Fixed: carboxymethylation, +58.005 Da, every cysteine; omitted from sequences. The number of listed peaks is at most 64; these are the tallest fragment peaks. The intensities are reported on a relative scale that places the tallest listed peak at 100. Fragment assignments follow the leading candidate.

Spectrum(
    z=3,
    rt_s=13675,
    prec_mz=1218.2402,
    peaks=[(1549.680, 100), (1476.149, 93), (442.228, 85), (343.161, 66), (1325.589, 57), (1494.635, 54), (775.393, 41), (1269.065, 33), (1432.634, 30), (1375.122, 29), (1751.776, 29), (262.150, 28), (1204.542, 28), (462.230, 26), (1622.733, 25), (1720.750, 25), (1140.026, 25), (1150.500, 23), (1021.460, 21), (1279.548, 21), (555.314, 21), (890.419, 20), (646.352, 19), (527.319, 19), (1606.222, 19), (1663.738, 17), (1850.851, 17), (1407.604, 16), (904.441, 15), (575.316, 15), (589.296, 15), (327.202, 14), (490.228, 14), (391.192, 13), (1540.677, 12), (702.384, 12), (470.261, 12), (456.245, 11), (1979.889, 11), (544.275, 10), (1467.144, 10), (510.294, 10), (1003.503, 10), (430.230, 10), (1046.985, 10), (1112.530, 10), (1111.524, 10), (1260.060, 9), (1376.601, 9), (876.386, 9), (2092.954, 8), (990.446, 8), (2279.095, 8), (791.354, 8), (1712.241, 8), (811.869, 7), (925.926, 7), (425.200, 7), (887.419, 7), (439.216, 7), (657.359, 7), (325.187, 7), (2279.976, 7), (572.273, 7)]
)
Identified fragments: [(262.150, "y(2)"), (327.202, "b(3)"), (343.161, "internal IND"), (391.192, "y(3)"), (425.200, "b(4)-NH3"), (442.228, "b(4)"), (456.245, "internal INDL"), (462.230, "y(4)"), (490.228, "internal NDLF"), (527.319, "a(5)"), (555.314, "b(5)"), (575.316, "y(5)"), (646.352, "y(6)"), (702.384, "b(6)"), (775.393, "y(7)"), (811.869, "y(14)^2"), (876.386, "y(15)^2"), (887.419, "b(8)-NH3"), (890.419, "y(8)"), (904.441, "b(8)"), (925.926, "y(16)^2"), (990.446, "y(17)^2"), (1003.503, "b(9)"), (1021.460, "y(9)"), (1046.985, "y(18)^2"), (1140.026, "y(20)^2"), (1150.500, "y(10)"), (1204.542, "y(21)^2"), (1260.060, "y(22)-H2O^2"), (1269.065, "y(22)^2"), (1279.548, "y(11)"), (1325.589, "y(23)^2"), (1375.122, "y(24)^2"), (1407.604, "y(12)"), (1432.634, "y(25)^2"), (1467.144, "y(26)-H2O^2"), (1476.149, "y(26)^2"), (1494.635, "y(13)"), (1540.677, "y(27)-H2O^2"), (1549.680, "y(27)^2"), (1606.222, "y(28)^2"), (1622.733, "y(14)"), (1663.738, "y(29)^2"), (1751.776, "y(15)"), (1850.851, "y(16)"), (1979.889, "y(17)"), (2092.954, "y(18)")]
Leading candidate: VINDLFSDVLEEGELEVEKSQEEMDEALAESR, almost certain
PTMs: none
Elemental formula: C154H246N38O62S
Theoretical neutral mass: 3651.6985 Da
Mass error: +0.1 ppm
Source protein: Anillin (ANLN, F7HYW3)
Location: 565-596

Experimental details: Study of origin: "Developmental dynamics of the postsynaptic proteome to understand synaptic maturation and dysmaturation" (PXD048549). The study's record names Callithrix jacchus and Mus musculus. Conditions of this sample: health: normal; time: adult; extract: postsynaptic density fraction. Proteins were proteolysed with trypsin. The instrument in this experiment was Q Exactive HF-X; ions were fragmented by HCD.